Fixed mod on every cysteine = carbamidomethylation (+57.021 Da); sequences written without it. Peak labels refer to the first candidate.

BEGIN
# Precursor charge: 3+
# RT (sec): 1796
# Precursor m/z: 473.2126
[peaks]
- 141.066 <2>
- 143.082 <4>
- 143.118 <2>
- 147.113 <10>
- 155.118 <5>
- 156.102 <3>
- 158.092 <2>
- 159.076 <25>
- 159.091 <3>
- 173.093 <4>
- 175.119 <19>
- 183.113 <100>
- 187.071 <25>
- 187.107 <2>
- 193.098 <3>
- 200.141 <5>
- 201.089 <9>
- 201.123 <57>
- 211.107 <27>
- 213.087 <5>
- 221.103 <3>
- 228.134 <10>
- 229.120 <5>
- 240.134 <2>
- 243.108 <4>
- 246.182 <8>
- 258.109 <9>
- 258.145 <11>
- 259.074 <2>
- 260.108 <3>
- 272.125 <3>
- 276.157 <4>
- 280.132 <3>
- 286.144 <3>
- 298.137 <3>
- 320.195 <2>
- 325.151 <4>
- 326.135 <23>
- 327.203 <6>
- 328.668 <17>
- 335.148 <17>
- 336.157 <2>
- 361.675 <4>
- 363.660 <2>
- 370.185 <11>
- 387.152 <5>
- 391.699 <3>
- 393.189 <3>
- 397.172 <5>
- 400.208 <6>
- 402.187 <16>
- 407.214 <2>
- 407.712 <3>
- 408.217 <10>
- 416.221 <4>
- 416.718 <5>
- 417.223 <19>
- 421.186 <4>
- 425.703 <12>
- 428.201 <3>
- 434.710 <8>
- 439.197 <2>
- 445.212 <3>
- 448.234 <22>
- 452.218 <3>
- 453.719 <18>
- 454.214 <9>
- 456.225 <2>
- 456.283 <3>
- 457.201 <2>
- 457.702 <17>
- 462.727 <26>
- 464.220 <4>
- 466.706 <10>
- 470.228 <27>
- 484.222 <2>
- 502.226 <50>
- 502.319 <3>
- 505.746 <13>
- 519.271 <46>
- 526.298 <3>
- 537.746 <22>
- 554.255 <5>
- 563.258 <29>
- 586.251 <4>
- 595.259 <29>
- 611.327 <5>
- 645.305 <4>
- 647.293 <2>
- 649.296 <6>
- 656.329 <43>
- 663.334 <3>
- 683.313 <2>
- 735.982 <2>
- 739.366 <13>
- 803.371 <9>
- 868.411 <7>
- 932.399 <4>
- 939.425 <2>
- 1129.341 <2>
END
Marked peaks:
| m/z | ion |
|---|---|
| 143.082 | int(AA) |
| 158.092 | y1-NH3 |
| 159.076 | int(DA-CO) |
| 173.093 | int(AE-CO) |
| 175.119 | y1 |
| 187.071 | int(DA) |
| 201.089 | int(AE) |
| 201.123 | a2 |
| 211.107 | b2-H2O |
| 229.120 | b2 |
| 258.109 | int(DAA) |
| 272.125 | int(AAE) |
| 326.135 | b3-H2O |
| 328.668 | y5(2+) |
| 335.148 | y2 |
| 370.185 | y6-CH4SO(2+) |
| 387.152 | int(DAAE) |
| 397.172 | b4-H2O |
| 402.187 | y6(2+) |
| 434.710 | y7-CH4SO(2+) |
| 448.234 | y3 |
| 457.702 | y7-H2O(2+) |
| 466.706 | y7(2+) |
| 470.228 | y8-CH4SO(2+) |
| 502.226 | y8(2+) |
| 505.746 | y9-CH4SO(2+) |
| 519.271 | y4 |
| 537.746 | y9(2+) |
| 563.258 | y10-CH4SO(2+) |
| 586.251 | y10-H2O(2+) |
| 595.259 | y10(2+) |
| 656.329 | y5 |
| 739.366 | y6-CH4SO |
| 803.371 | y6 |
| 868.411 | y7-CH4SO |
| 932.399 | y7 |
Candidates, best first: {"EVDAAEM[Oxidation]HAICR": "very high"}
Mods: oxidation on M7 | Molecular formula: C56H92N18O21S2 | Organism: Mus musculus

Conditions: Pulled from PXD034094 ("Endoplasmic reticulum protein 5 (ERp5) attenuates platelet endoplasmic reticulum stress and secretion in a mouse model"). Derived from Mus musculus. Recorded for this sample: genotype: wild type; material: platelet releasate; treatment: thrombin 0.5 U/ml; time: 5 min; sex: male. Digestion: trypsin. Fragmentation was carried out by HCD, with Q Exactive HF as the instrument.